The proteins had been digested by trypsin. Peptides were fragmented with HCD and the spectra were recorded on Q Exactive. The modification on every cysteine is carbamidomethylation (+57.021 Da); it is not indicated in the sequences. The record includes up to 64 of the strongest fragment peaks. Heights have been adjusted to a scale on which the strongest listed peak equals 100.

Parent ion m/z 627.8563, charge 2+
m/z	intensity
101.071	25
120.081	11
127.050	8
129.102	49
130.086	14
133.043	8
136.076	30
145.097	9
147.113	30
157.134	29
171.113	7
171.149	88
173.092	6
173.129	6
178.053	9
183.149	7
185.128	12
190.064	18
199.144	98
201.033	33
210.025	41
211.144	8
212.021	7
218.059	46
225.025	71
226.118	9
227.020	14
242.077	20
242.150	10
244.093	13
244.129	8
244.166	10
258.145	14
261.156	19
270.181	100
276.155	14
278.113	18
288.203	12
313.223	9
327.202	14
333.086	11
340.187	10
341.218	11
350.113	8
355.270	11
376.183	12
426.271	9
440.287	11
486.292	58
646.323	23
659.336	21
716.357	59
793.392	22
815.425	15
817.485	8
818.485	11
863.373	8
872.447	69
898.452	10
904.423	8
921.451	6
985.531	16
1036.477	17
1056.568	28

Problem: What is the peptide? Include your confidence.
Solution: VVAIGVGPSVDNK
Match confidence: high, 99%

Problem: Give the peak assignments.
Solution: b3 (270.181); b2 (199.144); a2 (171.149); y9 (872.447); y7 (716.357); y1-H2O (129.102); y1 (147.113); internal-AI-CO (157.134); y11 (1056.568); y6 (659.336); y2 (261.156); y10 (985.531); y8 (815.425); internal-IGVG (327.202); y1-NH3 (130.086); y3 (376.183); internal-AI (185.128); internal-VAIG (341.218); b5 (440.287); internal-AIG (242.150); y2-NH3 (244.129); internal-VA (171.113)